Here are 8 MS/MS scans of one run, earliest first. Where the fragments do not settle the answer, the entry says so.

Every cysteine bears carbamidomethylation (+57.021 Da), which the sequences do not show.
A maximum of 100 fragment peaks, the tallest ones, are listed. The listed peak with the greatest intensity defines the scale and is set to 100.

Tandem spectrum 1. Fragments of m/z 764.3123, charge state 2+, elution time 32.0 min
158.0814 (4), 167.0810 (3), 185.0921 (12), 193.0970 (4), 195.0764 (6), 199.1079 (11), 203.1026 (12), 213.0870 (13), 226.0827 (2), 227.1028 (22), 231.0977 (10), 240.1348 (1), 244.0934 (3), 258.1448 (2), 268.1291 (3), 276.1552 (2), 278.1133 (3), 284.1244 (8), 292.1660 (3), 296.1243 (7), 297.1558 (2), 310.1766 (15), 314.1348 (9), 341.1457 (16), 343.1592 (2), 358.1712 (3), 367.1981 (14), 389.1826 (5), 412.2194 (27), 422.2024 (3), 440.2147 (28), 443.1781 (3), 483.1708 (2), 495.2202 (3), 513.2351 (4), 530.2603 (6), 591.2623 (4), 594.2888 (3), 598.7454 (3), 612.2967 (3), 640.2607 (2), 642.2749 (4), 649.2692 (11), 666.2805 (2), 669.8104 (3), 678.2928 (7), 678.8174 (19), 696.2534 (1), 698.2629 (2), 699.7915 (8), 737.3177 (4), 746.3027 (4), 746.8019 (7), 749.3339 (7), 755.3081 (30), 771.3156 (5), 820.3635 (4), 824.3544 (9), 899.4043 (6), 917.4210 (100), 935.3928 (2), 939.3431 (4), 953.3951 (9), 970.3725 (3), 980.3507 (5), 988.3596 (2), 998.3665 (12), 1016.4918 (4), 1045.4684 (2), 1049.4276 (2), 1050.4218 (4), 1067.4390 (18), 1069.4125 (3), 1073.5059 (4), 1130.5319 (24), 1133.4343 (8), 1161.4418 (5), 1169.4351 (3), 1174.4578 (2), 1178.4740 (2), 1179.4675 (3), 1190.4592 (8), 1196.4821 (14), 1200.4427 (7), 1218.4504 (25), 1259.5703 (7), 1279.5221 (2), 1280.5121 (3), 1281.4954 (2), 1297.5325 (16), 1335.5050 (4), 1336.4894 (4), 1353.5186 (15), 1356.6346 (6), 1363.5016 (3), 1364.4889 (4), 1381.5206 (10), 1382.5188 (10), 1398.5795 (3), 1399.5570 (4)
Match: no confident match

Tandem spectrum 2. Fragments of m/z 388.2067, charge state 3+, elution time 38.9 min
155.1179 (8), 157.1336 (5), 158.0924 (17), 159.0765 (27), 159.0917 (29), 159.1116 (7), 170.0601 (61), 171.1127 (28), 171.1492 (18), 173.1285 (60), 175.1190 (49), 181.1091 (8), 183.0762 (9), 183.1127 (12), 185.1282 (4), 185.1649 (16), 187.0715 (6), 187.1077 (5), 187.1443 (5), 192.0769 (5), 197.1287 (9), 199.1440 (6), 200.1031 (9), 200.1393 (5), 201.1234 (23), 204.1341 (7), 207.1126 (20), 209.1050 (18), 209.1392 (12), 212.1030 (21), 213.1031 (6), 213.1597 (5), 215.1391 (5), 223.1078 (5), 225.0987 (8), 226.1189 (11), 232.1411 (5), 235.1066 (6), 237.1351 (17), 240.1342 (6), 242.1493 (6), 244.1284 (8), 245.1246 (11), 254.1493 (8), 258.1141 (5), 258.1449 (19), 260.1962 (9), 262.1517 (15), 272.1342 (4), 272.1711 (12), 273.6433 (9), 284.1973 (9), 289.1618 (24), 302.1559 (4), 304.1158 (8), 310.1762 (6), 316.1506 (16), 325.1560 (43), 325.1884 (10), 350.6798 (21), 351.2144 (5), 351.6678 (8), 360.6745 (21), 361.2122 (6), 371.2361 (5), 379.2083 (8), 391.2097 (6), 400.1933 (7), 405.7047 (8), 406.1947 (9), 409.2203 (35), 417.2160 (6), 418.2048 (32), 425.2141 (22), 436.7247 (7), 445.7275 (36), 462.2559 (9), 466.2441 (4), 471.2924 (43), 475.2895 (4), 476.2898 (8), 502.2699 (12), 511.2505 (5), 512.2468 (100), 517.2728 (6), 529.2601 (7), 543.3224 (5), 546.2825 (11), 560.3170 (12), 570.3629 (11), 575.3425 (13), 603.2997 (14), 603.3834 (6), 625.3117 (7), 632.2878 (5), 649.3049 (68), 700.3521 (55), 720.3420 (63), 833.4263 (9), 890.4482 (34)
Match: GAVTIATNMAGR with an M+1 precursor
Estimated confidence: strong
Modified residues: none
Assigned peaks: 158.0924 -> y1-NH3, 175.1190 -> y1, 200.1393 -> a3, 232.1411 -> y2, 316.1506 -> y6-H2O++, 325.1560 -> y6++, 351.6678 -> y7-H2O++, 360.6745 -> y7++, 417.2160 -> y8++, 517.2728 -> y10++, 649.3049 -> y6, 720.3420 -> y7, 833.4263 -> y8

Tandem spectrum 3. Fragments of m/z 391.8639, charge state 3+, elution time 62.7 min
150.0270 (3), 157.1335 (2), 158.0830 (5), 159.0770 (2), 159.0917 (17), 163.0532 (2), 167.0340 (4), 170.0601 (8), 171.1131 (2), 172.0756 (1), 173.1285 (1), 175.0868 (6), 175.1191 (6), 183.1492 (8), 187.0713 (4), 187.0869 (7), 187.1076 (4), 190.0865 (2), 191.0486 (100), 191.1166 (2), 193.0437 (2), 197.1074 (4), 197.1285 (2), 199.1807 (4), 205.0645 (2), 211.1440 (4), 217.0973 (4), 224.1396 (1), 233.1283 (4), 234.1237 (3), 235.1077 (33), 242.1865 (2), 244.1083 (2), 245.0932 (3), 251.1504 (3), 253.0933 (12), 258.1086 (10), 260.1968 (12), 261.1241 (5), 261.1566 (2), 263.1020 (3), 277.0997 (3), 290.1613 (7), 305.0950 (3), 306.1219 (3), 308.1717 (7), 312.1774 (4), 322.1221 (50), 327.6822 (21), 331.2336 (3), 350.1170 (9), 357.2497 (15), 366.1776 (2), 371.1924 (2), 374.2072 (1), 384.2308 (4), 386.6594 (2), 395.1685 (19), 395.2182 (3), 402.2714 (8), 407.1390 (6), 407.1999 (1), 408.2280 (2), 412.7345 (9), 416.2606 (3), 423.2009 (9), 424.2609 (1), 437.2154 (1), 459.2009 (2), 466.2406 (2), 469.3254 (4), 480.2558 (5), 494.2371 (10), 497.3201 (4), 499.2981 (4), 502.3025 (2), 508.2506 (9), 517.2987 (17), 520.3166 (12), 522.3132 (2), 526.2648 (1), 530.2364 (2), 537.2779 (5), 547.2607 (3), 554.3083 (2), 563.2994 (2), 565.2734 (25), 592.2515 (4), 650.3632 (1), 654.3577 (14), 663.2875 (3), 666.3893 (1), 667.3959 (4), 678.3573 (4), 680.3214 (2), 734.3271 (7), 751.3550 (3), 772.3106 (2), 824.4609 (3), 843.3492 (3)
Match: MW[Dioxidation]GLHDAAIK
Estimated confidence: weak
Other possibilities: M[Dioxidation]WGLHDAAIK [weak]
Assigned peaks under the best match: 159.0917 -> imm(W), 242.1865 -> y2-H2O, 258.1086 -> internal DAA, 260.1968 -> y2, 308.1717 -> internal GLH, 322.1221 -> a2, 327.6822 -> y6++, 331.2336 -> y3, 350.1170 -> b2, 366.1776 -> internal LHD, 371.1924 -> internal DAAI, 386.6594 -> b6++, 395.1685 -> internal HDAA, 402.2714 -> y4, 407.1390 -> b3, 412.7345 -> y8++, 423.2009 -> internal GLHD, 437.2154 -> internal LHDA, 517.2987 -> y5, 654.3577 -> y6, 772.3106 -> b6, 824.4609 -> y8, 843.3492 -> b7

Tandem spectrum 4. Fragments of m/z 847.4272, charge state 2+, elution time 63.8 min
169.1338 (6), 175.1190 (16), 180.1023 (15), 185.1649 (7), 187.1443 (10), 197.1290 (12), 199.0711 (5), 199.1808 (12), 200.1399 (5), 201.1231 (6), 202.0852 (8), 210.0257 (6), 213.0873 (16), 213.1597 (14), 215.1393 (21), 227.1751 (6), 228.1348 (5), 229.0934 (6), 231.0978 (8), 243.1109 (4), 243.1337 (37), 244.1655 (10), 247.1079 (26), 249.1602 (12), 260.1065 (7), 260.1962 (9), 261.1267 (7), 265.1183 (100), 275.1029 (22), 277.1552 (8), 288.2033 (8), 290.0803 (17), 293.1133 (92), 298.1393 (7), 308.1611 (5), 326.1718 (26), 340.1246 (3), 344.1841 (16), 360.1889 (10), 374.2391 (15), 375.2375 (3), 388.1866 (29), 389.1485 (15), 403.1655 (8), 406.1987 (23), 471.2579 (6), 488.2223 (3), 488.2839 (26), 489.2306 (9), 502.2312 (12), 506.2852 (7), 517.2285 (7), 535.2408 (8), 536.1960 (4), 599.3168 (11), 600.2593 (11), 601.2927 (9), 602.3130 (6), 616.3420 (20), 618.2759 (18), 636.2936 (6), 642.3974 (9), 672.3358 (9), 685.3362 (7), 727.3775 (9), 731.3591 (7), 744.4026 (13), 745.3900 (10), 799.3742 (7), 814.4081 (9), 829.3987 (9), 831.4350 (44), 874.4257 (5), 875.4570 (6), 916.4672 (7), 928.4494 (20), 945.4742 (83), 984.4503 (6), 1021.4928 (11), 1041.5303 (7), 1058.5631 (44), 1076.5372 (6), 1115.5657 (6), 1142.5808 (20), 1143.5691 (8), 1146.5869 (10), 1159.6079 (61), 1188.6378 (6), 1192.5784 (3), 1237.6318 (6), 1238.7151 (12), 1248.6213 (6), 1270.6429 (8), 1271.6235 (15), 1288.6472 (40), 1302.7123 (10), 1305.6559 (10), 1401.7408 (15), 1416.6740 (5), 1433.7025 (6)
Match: LM[Oxidation]QGGGLFETGAGGSAPK
Estimated confidence: weak
Assigned peaks: 197.1290 -> b2-CH4SO, 244.1655 -> y2, 261.1267 -> b2, 727.3775 -> y9-H2O, 745.3900 -> y9, 874.4257 -> y10, 1021.4928 -> y11, 1248.6213 -> y14, 1416.6740 -> y16-NH3, 1433.7025 -> y16

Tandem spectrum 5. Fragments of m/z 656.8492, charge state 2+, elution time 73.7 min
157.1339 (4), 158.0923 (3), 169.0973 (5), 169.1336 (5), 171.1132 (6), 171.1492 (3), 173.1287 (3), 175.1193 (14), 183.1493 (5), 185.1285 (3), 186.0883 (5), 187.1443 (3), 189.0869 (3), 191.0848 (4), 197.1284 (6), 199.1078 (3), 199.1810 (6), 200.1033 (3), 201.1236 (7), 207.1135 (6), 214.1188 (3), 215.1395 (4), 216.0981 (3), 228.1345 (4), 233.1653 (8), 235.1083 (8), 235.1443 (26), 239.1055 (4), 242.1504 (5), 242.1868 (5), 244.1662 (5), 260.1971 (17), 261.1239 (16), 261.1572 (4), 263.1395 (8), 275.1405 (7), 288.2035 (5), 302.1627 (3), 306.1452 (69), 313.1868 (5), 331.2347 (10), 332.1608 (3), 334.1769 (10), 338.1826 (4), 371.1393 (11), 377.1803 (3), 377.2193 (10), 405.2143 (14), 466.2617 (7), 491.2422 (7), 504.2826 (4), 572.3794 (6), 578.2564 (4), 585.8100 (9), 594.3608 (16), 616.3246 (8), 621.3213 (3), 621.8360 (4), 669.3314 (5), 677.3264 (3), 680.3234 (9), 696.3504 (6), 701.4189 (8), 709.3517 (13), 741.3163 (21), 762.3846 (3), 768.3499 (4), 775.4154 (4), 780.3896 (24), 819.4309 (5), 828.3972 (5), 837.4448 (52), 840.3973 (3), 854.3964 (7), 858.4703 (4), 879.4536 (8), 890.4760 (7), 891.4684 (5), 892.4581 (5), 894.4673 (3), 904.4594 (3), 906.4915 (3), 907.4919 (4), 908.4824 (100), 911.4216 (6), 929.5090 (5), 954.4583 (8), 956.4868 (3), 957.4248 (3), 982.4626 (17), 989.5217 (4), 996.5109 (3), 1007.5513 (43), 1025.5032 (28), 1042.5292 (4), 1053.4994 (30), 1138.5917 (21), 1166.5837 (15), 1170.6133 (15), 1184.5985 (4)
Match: AAYVAGADLQALK and a sodium ion in place of a proton (+21.982 Da), position not fixed by the fragments
Estimated confidence: strong
Assigned peaks: 157.1339 -> internal AL-CO, 171.1132 -> internal VA, 185.1285 -> internal AL, 200.1033 -> internal QA, 207.1135 -> internal AY-CO, 228.1345 -> internal VAG, 235.1083 -> internal AY, 235.1443 -> internal YV-CO, 242.1504 -> internal LQ, 242.1868 -> y2-H2O, 260.1971 -> y2, 263.1395 -> internal YV, 306.1452 -> b3, 313.1868 -> internal LQA, 331.2347 -> y3, 334.1769 -> internal AYV, 377.2193 -> a4, 405.2143 -> b4, 504.2826 -> y10++, 572.3794 -> y5, 585.8100 -> y11++, 741.3163 -> b8, 819.4309 -> y8-H2O, 837.4448 -> y8, 854.3964 -> b9, 890.4760 -> y9-H2O, 908.4824 -> y9, 982.4626 -> b10, 1007.5513 -> y10, 1025.5032 -> a11, 1053.4994 -> b11, 1138.5917 -> a12, 1166.5837 -> b12, 1170.6133 -> y11

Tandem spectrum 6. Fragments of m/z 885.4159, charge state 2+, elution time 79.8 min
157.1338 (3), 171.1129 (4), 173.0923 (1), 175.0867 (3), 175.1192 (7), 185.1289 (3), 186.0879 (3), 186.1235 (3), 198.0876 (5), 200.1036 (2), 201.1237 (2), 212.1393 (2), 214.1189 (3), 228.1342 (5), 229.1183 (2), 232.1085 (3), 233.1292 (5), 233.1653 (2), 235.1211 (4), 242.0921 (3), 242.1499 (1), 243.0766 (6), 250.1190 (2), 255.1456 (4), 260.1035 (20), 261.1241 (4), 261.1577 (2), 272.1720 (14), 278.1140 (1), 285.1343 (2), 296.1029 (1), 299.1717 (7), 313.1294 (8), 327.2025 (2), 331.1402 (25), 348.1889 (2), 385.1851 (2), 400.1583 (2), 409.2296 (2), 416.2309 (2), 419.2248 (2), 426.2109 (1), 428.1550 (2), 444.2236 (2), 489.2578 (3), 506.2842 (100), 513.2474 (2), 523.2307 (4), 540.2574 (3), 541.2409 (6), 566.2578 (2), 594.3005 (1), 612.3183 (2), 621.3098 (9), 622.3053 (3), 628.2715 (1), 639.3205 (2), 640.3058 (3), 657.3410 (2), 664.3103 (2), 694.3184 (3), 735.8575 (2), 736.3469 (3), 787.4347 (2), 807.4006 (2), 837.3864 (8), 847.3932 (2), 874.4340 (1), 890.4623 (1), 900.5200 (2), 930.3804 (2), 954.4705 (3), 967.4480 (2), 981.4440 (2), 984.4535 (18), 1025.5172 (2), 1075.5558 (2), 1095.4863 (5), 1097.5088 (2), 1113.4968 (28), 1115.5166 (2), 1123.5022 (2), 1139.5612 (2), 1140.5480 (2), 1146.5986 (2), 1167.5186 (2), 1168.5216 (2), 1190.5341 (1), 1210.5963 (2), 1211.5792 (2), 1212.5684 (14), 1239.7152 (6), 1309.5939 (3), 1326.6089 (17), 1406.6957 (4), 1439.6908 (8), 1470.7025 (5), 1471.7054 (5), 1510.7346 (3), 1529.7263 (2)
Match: GW[Oxidation]ALNVEFTDDPHPR
Estimated confidence: moderate
Assigned peaks: 157.1338 -> internal AL-CO, 175.1192 -> y1, 185.1289 -> internal AL, 186.1235 -> internal NV-CO, 201.1237 -> internal VE-CO, 214.1189 -> internal NV, 228.1342 -> internal LN, 229.1183 -> internal VE, 232.1085 -> a2, 235.1211 -> internal PH, 242.0921 -> b2-H2O, 255.1456 -> y2-NH3, 260.1035 -> b2, 272.1720 -> y2, 299.1717 -> internal ALN, 313.1294 -> b3-H2O, 327.2025 -> internal LNV, 331.1402 -> b3, 409.2296 -> y3, 416.2309 -> a4, 426.2109 -> b4-H2O, 444.2236 -> b4, 489.2578 -> y4-NH3, 506.2842 -> y4, 540.2574 -> b5-H2O, 541.2409 -> b5-NH3, 621.3098 -> y5, 639.3205 -> b6-H2O, 640.3058 -> b6-NH3, 657.3410 -> b6, 837.3864 -> y7, 984.4535 -> y8, 1095.4863 -> y9-H2O, 1113.4968 -> y9, 1212.5684 -> y10, 1309.5939 -> y11-NH3, 1326.6089 -> y11, 1439.6908 -> y12, 1510.7346 -> y13

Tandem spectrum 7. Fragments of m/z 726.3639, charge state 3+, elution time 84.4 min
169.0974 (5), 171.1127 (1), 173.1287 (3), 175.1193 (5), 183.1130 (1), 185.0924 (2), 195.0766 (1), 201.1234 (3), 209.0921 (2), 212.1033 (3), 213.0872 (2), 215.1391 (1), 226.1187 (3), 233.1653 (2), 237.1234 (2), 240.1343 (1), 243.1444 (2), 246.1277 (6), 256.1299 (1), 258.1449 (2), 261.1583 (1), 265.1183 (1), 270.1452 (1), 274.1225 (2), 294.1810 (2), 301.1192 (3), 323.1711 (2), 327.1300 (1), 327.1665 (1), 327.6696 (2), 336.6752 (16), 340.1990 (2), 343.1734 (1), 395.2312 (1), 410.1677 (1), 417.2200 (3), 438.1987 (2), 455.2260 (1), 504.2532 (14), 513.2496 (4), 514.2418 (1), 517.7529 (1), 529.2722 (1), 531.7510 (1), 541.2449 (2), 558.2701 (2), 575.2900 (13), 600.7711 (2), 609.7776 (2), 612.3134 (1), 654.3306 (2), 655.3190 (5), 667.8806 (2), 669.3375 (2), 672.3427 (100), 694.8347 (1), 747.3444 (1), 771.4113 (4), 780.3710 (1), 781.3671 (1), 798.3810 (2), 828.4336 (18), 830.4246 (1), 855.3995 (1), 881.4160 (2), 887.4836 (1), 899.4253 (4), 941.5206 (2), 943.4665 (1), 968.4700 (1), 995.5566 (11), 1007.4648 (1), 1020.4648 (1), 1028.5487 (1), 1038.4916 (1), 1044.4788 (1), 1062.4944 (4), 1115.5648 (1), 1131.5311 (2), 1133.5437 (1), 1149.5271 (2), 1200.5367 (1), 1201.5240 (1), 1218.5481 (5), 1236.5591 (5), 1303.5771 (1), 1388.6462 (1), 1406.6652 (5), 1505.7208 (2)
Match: CLN[Ammonia-loss]GLKETYSSLGVPASGNAR
Estimated confidence: moderate
Assigned peaks: 169.0974 -> internal PA, 171.1127 -> internal GL, 173.1287 -> internal SL-CO, 175.1193 -> y1, 183.1130 -> internal SL-H2O, 201.1234 -> internal SL, 237.1234 -> internal TY-CO, 240.1343 -> internal KE-H2O, 246.1277 -> a2, 256.1299 -> internal PAS, 258.1449 -> internal KE, 265.1183 -> internal TY, 274.1225 -> b2, 327.6696 -> y7-H2O++, 336.6752 -> y7++, 343.1734 -> y3-NH3, 417.2200 -> y4, 504.2532 -> y5, 513.2496 -> a5, 531.7510 -> b9++, 541.2449 -> b5, 575.2900 -> y6, 609.7776 -> b11-H2O++, 654.3306 -> y7-H2O, 655.3190 -> y7-NH3, 669.3375 -> b6, 672.3427 -> y7, 694.8347 -> b13-H2O++, 771.4113 -> y8, 780.3710 -> b7-H2O, 798.3810 -> b7, 828.4336 -> y9, 881.4160 -> b8-H2O, 899.4253 -> b8, 941.5206 -> y10, 943.4665 -> y19-H2O++, 1028.5487 -> y11, 1044.4788 -> b9-H2O, 1062.4944 -> b9, 1149.5271 -> b10, 1218.5481 -> b11-H2O, 1236.5591 -> b11, 1388.6462 -> b13-H2O, 1406.6652 -> b13, 1505.7208 -> b14

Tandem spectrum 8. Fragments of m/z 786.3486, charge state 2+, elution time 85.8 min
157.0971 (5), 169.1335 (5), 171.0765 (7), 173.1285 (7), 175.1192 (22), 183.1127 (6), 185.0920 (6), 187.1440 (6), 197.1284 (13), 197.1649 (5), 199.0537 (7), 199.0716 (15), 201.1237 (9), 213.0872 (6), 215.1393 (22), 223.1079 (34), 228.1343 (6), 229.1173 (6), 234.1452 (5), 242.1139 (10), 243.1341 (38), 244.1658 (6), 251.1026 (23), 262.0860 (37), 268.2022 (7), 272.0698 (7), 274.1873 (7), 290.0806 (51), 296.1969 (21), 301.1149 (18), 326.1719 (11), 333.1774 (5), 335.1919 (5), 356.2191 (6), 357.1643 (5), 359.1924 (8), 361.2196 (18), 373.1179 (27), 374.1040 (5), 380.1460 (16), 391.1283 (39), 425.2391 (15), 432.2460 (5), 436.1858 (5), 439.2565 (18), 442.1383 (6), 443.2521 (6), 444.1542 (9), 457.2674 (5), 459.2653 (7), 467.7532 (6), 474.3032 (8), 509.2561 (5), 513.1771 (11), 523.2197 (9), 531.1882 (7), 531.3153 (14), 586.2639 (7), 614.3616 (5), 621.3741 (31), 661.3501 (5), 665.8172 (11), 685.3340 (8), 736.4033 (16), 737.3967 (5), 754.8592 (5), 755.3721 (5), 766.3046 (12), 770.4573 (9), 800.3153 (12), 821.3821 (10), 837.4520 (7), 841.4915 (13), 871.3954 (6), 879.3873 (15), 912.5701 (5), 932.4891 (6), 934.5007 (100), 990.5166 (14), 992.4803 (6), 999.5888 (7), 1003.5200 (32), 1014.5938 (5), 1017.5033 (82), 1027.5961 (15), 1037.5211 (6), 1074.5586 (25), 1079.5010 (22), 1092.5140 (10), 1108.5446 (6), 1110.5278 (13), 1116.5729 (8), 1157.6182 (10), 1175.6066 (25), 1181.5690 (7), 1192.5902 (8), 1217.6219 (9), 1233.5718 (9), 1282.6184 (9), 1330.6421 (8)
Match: CETACP[Oxidation]TDFLSVR
Estimated confidence: moderate
Assigned peaks: 175.1192 -> y1, 262.0860 -> a2, 272.0698 -> b2-H2O, 274.1873 -> y2, 290.0806 -> b2, 361.2196 -> y3, 373.1179 -> b3-H2O, 391.1283 -> b3, 444.1542 -> b4-H2O, 474.3032 -> y4, 621.3741 -> y5, 736.4033 -> y6, 837.4520 -> y7, 932.4891 -> y8-H2O, 1092.5140 -> y9-H2O, 1110.5278 -> y9, 1181.5690 -> y10, 1282.6184 -> y11

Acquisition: Enzymatic digestion was performed using trypsin. The experiment used Q Exactive as its mass spectrometer.